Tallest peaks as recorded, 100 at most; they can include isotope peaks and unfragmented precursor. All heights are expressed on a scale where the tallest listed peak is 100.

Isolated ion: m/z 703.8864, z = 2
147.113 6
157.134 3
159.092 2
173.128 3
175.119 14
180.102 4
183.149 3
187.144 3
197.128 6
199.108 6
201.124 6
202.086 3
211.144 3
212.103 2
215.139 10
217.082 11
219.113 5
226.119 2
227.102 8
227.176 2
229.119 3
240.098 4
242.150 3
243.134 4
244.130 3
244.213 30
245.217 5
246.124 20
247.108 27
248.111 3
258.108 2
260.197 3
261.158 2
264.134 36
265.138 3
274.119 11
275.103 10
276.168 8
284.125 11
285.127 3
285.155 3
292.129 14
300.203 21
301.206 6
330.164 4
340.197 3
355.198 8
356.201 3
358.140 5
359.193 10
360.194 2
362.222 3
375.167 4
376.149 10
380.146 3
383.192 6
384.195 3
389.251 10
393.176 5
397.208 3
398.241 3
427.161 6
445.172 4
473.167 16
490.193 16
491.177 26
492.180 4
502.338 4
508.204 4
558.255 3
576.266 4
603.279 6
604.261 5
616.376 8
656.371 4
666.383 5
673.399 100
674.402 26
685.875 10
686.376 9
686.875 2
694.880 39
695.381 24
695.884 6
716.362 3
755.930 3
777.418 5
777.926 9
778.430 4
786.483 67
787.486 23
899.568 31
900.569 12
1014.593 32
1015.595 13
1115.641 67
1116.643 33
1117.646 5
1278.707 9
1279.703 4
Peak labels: 673.399 [y6]; 786.483 [y7]; 1115.641 [y10]; 694.880 [precursor-H2O 2+]; 264.134 [a2]; 1116.643 [y10 iso1]; 1014.593 [y9]; 899.568 [y8]; 491.177 [b4-NH3]; 674.402 [y6 iso1]; 695.381 [precursor-H2O 2+ iso1]; 787.486 [y7 iso1]; 490.193 [b4-H2O]; 175.119 [y1]; 292.129 [b2]; 1015.595 [y9 iso1]; 900.569 [y8 iso1]; 274.119 [b2-H2O]; 217.082 [int TD]; 376.149 [b3-NH3]; 389.251 [y3]; 215.139 [int LT]; 275.103 [b2-NH3]; 1278.707 [y11]; 616.376 [y5]; 276.168 [y2]; 695.884 [precursor-H2O 2+ iso2]; 603.279 [b5-H2O]; 201.124 [int DL-CO]; 197.128 [int LT-H2O]; 604.261 [b5-NH3]; 1117.646 [y10 iso2]; 393.176 [b3]; 375.167 [b3-H2O]; 502.338 [y4]; 1279.703 [y11 iso1]; 656.371 [y6-NH3]; 492.180 [b4-NH3 iso1]; 508.204 [b4]; 330.164 [int TDL]; 285.155 [int LGN]; 265.138 [a2 iso1]; 398.241 [int LLGN]; 716.362 [b6-H2O]; 229.119 [int DL]; 380.146 [int YTD]; 187.144 [int LT-CO]; 227.176 [int LL]
Top hit: QYTDLLGNILTR - almost certain
Modifications: none
Formula: C62H103N17O20
Share of listed intensity explained: 70%
From protein: RRP12 HEAT domain-containing protein (EHI_092660, C4LV26)
Residues: 313-324
Taxon: Entamoeba histolytica
Measured neutral mass: 1405.758 Da
Residues the ladder does not order: none

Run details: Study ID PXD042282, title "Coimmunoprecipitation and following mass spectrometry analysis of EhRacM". Sample source (organism): Entamoeba histolytica HM-1:IMSS. Conditions of this sample: strain: HM-1:IMSS; material: trophozoites; genotype: empty vector (pEhEx-HA mock); treatment: DSP crosslinking; medium: BIS medium; extract: anti-HA co-immunoprecipitation eluate. Protein cleavage by trypsin. The data come from Orbitrap Fusion Lumos.